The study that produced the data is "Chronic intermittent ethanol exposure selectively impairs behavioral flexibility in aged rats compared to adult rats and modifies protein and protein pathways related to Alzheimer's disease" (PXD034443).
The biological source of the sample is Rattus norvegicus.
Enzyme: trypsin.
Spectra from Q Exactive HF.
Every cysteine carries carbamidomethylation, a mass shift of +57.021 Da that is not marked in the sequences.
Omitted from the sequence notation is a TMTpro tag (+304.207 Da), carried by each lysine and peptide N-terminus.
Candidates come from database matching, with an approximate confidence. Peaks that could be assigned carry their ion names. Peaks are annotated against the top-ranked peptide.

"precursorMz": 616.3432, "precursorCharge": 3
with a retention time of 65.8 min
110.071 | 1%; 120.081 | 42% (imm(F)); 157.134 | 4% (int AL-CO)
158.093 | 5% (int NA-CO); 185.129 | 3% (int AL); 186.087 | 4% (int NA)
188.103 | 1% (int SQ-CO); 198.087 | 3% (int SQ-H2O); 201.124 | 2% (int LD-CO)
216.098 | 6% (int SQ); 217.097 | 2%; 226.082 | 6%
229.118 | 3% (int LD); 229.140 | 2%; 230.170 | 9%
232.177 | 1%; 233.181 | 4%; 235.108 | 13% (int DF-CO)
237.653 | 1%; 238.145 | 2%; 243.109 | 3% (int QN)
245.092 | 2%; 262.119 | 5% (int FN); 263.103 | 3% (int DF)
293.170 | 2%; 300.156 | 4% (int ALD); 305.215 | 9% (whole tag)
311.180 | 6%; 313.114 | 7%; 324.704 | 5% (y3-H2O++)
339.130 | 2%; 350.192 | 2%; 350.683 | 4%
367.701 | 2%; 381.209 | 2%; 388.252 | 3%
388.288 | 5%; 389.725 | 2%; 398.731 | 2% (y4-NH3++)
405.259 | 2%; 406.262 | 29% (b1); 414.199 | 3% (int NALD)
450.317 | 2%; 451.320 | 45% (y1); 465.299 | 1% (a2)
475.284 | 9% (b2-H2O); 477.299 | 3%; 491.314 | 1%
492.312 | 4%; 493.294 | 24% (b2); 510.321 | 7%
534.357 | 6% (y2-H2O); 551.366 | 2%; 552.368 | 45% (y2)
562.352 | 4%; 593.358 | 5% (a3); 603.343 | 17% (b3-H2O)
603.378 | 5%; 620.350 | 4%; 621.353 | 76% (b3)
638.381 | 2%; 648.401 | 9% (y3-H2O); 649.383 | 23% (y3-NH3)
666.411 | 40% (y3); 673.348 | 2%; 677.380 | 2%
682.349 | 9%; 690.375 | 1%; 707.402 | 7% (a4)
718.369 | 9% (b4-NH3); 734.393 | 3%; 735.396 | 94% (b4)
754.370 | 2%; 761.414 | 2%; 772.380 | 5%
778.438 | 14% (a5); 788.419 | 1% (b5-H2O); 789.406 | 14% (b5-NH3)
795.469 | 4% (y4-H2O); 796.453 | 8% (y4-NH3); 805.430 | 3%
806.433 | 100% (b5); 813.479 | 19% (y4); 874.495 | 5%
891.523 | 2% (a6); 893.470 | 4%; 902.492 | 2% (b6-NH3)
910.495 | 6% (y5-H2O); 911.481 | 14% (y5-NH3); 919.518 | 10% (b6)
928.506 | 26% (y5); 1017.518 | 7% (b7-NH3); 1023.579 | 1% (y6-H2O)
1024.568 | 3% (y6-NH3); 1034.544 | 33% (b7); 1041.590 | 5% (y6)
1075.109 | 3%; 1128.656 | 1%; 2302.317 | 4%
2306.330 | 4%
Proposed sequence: TSQNALDFNTK
Conf.: high, 99%
PTMs: only the fixed ones; Elemental formula: C68[13C]14H133N17[15N]4O26; Monoisotopic mass: 1846.0082 Da; Precursor error: -0.2 ppm; Intensity explained: 84%; Cleavages seen: 10 of 10; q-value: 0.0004; Taxon: Rattus norvegicus; Order taken from the database: none